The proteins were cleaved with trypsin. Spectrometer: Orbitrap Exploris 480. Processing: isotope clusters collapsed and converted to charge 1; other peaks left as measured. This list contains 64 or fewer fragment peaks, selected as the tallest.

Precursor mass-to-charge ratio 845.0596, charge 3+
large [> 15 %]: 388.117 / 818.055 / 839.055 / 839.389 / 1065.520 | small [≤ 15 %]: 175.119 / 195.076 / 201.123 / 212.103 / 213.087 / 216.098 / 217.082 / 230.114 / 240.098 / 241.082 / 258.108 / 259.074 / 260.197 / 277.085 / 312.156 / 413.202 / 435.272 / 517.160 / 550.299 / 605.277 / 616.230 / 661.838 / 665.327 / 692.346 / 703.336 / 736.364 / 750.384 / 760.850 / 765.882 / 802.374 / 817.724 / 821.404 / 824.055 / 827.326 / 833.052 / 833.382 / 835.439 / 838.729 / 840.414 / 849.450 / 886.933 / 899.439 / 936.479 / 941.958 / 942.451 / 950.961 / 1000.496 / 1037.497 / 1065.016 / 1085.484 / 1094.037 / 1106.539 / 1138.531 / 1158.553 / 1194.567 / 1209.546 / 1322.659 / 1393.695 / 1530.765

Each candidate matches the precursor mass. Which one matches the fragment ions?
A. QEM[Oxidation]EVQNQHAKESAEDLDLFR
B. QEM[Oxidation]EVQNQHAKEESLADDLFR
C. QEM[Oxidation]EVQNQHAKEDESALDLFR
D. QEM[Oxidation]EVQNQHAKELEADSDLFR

Option B.

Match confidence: high, 99%
Interpreted peaks:
ion	m/z
y1	175.12
int. SL	201.12
int. ES	217.08
a2	230.11
b2-H2O	240.10
b2-NH3	241.08
b2	258.11
int. EM[Oxidation]-H2O	259.07
int. EM[Oxidation]	277.09
b3-NH3	388.12
y3	435.27
b4-NH3	517.16
y4	550.30
b5-NH3	616.23
y11²⁺	661.84
y5	665.33
y6	736.36
y13²⁺	765.88
y20³⁺	802.37
y14-NH3²⁺	821.40
precursor-H2O³⁺	839.06
precursor-NH3³⁺	839.39
y7	849.45
y15²⁺	886.93
y8	936.48
y16-H2O²⁺	941.96
y16-NH3²⁺	942.45
y16²⁺	950.96
y17²⁺	1000.50
y18²⁺	1065.02
y9	1065.52
y19-CH4SO²⁺	1106.54
y19²⁺	1138.53
y10	1194.57
y11	1322.66
y12	1393.70
y13	1530.77